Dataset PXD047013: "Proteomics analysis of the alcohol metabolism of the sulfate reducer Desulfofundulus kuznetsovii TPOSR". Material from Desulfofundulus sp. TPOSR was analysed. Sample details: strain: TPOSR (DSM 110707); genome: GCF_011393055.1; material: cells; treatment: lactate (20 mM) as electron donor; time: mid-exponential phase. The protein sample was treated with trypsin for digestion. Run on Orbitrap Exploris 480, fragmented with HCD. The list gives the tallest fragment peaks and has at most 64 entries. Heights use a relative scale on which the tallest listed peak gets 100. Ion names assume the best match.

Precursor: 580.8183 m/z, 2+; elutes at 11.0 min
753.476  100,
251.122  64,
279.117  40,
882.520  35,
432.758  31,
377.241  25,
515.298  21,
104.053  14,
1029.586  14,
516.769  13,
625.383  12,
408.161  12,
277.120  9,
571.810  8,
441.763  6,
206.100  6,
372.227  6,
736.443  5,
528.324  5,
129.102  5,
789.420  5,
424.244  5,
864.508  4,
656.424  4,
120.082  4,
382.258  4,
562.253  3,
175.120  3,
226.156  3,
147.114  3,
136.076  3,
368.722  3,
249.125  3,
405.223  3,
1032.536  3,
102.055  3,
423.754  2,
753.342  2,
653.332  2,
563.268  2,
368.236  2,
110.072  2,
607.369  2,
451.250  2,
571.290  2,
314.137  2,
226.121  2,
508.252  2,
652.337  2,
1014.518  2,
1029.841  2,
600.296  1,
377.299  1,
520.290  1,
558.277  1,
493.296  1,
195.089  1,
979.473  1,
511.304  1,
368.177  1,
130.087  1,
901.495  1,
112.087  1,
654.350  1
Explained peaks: 753.476 y6 | 251.122 a2 | 279.117 b2 | 882.520 y7 | 432.758 y7-H2O(2+) | 377.241 y6(2+) | 515.298 y8(2+) | 104.053 imm(M) | 1029.586 y8 | 408.161 b3 | 277.120 internal FE | 571.810 parent-H2O(2+) | 441.763 y7(2+) | 372.227 y3 | 736.443 y6-NH3 | 528.324 y4 | 129.102 y1-H2O | 864.508 y7-H2O | 656.424 y5 | 120.082 imm(F) | 382.258 internal PKR | 226.156 internal PK | 147.114 y1 | 249.125 internal FE-CO | 102.055 imm(E) | 607.369 internal PKRPQ | 226.121 internal PQ | 1014.518 b8 | 511.304 y4-NH3 | 130.087 y1-NH3 | 112.087 imm(R-NH3)
What it could be:
1) MFEPKRPQK | 99%
PTMs: none
Calculated monoisotopic mass: 1159.6172 Da
Precursor error: +4.2 ppm
Share of listed intensity explained: 82%
Neutral mass: 1159.622 Da
Order not shown by the fragments: P7-Q8